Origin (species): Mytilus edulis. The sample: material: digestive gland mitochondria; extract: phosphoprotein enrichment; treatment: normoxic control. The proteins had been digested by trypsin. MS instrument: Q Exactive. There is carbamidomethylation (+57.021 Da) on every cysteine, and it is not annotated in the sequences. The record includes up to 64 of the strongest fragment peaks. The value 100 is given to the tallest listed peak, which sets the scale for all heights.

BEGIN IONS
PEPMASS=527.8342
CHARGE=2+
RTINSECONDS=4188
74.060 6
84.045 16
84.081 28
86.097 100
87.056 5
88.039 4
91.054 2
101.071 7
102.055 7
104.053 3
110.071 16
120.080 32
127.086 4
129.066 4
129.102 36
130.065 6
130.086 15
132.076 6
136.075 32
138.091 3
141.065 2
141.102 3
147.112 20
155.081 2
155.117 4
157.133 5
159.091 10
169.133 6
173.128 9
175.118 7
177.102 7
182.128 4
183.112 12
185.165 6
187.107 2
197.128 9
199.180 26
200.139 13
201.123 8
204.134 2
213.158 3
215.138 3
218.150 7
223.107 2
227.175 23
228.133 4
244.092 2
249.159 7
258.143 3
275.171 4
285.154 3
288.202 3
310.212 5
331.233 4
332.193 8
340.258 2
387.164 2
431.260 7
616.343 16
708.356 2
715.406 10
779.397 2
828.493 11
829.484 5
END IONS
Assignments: {"imm(L/I)": 86.097, "y1-H2O+": 129.102, "imm(K-NH3)": 84.081, "a2+": 199.180, "b2+": 227.175, "y1+": 147.112, "imm(Q-NH3)": 84.045, "y7+": 616.343, "y1-NH3+": 130.086, "y9+": 828.493, "y8+": 715.406, "y4+": 332.193, "imm(Q)": 101.071, "y5+": 431.260, "y3+": 275.171, "int(VGA)": 228.133, "y3-NH3+": 258.143, "int(VGQ)": 285.154, "y2+": 204.134, "b3+": 340.258, "y2-NH3+": 187.107}
Best hit: ILLVGQVGAGK (weak); or LLLVGQVGAGK (weak)
I/L variants: identical fragment masses.
Observed mass: 1053.654 Da